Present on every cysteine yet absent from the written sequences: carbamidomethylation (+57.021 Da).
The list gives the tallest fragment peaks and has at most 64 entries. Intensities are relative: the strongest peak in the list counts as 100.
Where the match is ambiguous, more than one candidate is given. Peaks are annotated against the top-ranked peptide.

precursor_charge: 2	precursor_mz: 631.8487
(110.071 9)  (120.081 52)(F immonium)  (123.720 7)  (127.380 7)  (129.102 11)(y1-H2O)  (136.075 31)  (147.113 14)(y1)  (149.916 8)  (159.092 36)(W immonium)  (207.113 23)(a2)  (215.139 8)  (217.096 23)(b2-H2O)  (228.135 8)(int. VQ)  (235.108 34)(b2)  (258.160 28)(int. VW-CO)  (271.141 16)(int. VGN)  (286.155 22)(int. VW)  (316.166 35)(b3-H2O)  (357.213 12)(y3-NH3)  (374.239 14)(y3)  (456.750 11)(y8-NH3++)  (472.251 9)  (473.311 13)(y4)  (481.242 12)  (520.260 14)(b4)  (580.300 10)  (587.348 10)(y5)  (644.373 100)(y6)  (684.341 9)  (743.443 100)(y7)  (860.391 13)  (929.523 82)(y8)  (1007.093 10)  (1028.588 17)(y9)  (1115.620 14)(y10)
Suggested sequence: FSVWVGNVQVK (99%)
Mods: none
Chemical formula: C60H91N15O15
Error: +0.7 ppm
Intensity explained: 84%
Protein's organism: Toxoplasma gondii

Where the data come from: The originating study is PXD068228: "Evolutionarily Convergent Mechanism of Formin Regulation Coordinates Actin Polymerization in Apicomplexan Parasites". Species of origin: Toxoplasma gondii ME49. Experimental condition: strain: ME49; extract: in-gel tryptic digest. Enzyme: trypsin. Instrument | Orbitrap Eclipse.